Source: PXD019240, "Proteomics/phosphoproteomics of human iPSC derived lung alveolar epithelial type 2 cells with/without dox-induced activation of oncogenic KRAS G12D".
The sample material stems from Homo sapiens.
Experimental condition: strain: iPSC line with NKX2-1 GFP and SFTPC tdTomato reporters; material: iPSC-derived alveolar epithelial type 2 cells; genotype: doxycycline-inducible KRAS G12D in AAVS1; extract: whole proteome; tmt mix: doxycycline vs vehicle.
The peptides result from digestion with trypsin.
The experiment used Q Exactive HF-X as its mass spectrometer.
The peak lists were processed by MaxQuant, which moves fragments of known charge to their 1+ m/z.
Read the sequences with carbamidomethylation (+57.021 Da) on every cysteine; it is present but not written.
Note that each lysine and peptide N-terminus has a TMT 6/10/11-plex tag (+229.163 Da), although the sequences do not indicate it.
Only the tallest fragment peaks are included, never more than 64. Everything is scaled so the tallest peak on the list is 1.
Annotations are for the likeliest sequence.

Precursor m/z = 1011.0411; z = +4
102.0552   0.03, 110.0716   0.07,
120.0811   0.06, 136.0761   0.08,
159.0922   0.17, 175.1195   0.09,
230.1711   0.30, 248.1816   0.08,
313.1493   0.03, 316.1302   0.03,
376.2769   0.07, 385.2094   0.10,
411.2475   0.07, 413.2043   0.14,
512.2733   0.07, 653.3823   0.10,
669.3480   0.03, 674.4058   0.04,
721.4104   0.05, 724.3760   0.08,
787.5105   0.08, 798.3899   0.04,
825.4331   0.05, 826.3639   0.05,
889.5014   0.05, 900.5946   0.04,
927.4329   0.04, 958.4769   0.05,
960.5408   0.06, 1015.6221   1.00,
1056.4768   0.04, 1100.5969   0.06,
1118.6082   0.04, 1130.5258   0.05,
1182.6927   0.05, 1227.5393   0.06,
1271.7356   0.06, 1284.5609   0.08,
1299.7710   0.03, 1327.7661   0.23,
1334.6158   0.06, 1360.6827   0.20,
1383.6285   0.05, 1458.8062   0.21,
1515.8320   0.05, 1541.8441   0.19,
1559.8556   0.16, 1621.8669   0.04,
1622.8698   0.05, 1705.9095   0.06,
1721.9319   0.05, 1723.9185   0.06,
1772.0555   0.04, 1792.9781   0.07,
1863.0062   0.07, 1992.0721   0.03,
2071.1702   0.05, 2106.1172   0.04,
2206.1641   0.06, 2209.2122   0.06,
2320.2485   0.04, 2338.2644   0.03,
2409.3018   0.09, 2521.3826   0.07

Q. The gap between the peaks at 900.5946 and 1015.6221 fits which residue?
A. The residue matching the gap of 115.0275 is aspartate (D), residue mass 115.0269.

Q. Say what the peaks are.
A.
- 376.2769: y1+
- 653.3823: y3+
- 825.4331: y5+
- 1182.6927: y6+
- 1621.8669: y9+
- 1863.0062: y12+
- 2206.1641: y15+
- 787.5105: b3+
- 900.5946: b4+
- 1015.6221: b5+
- 1327.7661: b8+
- 1458.8062: b9+
- 1559.8556: b10+
- 1541.8441: b10-H2O+
- 1299.7710: a8+
- 313.1493: internal PTN
- 102.0552: imm E
- 120.0811: imm F
- 136.0761: imm Y
- 230.1711: cleaved tag
- 1622.8698: y9+ M+1

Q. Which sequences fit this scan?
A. AKELDPTNMTYITNQAAVYFEKGDYNK
Est. probability: 0.99

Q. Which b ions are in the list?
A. b3, b4, b5, b8, b9 and b10.

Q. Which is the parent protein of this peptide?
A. Stress-induced-phosphoprotein 1 (STIP1, P31948), residues 251 to 277.

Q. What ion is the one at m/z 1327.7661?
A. m/z: 1327.7661 | Ion: b8+ | Description: the first 8 residues (AKELDPTN), charge 1+